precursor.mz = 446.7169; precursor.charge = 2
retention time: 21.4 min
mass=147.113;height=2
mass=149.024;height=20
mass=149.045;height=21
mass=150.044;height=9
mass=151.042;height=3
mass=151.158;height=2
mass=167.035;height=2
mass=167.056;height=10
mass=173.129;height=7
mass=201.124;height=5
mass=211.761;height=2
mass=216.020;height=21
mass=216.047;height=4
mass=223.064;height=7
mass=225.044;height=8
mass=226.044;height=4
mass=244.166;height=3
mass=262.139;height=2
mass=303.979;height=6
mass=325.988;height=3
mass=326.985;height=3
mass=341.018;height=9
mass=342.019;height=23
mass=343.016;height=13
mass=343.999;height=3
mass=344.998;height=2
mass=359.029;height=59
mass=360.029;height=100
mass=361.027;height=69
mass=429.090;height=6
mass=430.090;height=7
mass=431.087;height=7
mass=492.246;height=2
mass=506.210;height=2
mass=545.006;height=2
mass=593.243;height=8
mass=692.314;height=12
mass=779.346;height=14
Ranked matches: {"LSVSDEDK": "90%"}
Mods: none
Elemental formula: C36H61N9O17
Precursor mass error: +0.8 ppm
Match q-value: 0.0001
Protein's organism: Danio rerio
Order taken from the database: D5-E6
Fragment annotation:
mass=147.113;height=2 y1
mass=149.024;height=20 n/a
mass=149.045;height=21 n/a
mass=150.044;height=9 n/a
mass=151.042;height=3 n/a
mass=151.158;height=2 n/a
mass=167.035;height=2 n/a
mass=167.056;height=10 n/a
mass=173.129;height=7 a2
mass=201.124;height=5 b2
mass=211.761;height=2 n/a
mass=216.020;height=21 n/a
mass=216.047;height=4 n/a
mass=223.064;height=7 n/a
mass=225.044;height=8 n/a
mass=226.044;height=4 n/a
mass=244.166;height=3 n/a
mass=262.139;height=2 y2
mass=303.979;height=6 n/a
mass=325.988;height=3 n/a
mass=326.985;height=3 n/a
mass=341.018;height=9 n/a
mass=342.019;height=23 n/a
mass=343.016;height=13 n/a
mass=343.999;height=3 n/a
mass=344.998;height=2 n/a
mass=359.029;height=59 n/a
mass=360.029;height=100 n/a
mass=361.027;height=69 n/a
mass=429.090;height=6 n/a
mass=430.090;height=7 n/a
mass=431.087;height=7 n/a
mass=492.246;height=2 n/a
mass=506.210;height=2 y4
mass=545.006;height=2 n/a
mass=593.243;height=8 y5
mass=692.314;height=12 y6
mass=779.346;height=14 y7

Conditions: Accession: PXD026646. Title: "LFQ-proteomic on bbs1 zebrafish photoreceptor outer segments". The origin of the sample is Danio rerio. Peptides were generated by digestion with trypsin. The peptide ions were fragmented by HCD; the mass spectrometer was Q Exactive HF.